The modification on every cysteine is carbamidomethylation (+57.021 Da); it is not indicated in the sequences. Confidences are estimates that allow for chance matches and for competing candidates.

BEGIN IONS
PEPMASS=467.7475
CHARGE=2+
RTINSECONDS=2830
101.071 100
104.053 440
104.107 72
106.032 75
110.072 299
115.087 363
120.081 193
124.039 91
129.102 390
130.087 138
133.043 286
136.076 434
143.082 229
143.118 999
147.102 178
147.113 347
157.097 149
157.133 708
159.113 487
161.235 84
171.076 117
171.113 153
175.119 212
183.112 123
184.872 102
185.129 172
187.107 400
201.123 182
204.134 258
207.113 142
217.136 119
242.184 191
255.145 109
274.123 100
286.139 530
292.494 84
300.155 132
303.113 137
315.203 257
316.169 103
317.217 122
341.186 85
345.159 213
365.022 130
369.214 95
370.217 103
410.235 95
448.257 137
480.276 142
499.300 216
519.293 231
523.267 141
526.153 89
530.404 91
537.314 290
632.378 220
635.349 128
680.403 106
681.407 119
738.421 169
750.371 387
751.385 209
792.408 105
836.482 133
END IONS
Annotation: 104.053: imm M | 187.107: y(2)-NH3 | 129.102: y(1)-H2O | 115.087: a(2) | 147.113: y(1) | 133.043: imm C(cam) | 204.134: y(2) | 519.293: y(5) | 143.082: b(2) | 632.378: y(6) | 345.159: int. ACL | 130.087: y(1)-NH3 | 303.113: b(3) | 448.257: y(4) | 317.217: y(3) | 792.408: y(7) | 316.169: int. LAM
Sequences that fit: {"AACLAMLGK": "99%"}
Mods: only the fixed ones
Molecular formula: C39H71N11O11S2
Monoisotopic mass: 933.4776 Da
Precursor error: +3.0 ppm
Matched intensity: 31%
Backbone bonds with an ion: 7 of 8
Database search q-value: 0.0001
From protein: Cilia- and flagella-associated protein 46 (CFAP46, A8ICS9)
Protein positions: 1178-1186
Order not shown by the fragments: none

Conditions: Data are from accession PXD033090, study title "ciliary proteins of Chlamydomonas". Organism: Chlamydomonas reinhardtii. The sample: strain: 21gr (CC-1690, mt+); genotype: wild type; material: cilia. Digestion enzyme: trypsin. Peptides were fragmented with HCD and the spectra were recorded on Q Exactive HF.